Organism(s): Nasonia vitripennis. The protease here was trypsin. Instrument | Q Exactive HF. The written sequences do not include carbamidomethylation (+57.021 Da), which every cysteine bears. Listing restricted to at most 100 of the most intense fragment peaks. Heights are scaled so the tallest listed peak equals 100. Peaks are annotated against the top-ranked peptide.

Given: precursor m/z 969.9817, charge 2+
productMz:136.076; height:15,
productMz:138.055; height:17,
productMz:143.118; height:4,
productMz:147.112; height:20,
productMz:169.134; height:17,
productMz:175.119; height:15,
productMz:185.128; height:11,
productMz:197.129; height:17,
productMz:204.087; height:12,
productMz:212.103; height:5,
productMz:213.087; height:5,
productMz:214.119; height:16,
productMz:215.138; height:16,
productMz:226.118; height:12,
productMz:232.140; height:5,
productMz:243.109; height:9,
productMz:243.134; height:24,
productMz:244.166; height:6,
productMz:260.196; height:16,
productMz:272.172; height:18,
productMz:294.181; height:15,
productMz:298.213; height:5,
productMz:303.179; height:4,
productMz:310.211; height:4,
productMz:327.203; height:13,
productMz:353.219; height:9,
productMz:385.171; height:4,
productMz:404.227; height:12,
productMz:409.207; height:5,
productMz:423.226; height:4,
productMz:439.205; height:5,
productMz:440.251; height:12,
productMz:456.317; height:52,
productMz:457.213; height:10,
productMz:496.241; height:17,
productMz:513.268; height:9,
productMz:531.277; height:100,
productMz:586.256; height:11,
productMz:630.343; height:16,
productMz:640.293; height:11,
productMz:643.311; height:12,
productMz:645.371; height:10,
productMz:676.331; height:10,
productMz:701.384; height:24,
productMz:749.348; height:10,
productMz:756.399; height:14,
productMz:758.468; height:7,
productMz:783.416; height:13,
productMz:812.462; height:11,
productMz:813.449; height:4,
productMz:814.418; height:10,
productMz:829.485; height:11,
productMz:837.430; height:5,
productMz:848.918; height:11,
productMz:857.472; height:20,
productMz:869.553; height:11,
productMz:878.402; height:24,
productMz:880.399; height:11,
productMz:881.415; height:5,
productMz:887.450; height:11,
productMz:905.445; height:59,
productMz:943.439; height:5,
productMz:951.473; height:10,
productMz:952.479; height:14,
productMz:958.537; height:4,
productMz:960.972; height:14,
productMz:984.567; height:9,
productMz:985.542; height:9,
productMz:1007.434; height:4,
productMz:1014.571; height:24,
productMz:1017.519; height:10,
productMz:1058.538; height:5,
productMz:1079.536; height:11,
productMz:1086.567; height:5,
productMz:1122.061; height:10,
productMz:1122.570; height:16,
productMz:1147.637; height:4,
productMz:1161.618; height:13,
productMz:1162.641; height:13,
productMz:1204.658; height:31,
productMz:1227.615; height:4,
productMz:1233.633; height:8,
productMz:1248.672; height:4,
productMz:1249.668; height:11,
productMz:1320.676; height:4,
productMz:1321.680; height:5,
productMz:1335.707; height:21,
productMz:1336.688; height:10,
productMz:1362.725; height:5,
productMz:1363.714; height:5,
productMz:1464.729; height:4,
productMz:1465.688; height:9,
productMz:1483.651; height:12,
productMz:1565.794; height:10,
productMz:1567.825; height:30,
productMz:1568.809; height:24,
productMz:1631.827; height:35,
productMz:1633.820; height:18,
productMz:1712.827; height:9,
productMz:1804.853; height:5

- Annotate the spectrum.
  147.112	y1
260.196	y2
456.317	y4
869.553	y8
984.567	y9
1147.637	y10
1204.658	y11
1335.707	y12
1464.729	y13
1565.794	y14
848.918	y15^2+
905.445	y16^2+
243.134	b2
1483.651	b13
457.213	b4-H2O
586.256	b5-H2O
215.138	a2
960.972	precursor-H2O^2+
310.211	internal-IPV
136.076	immonium Y

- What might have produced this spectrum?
  ELMTEMGYDGDKIPVIK
Conf.: firm

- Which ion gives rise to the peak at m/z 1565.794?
  m/z 1565.794 represents y14, namely the last 14 residues (TEMGYDGDKIPVIK), charge 1+.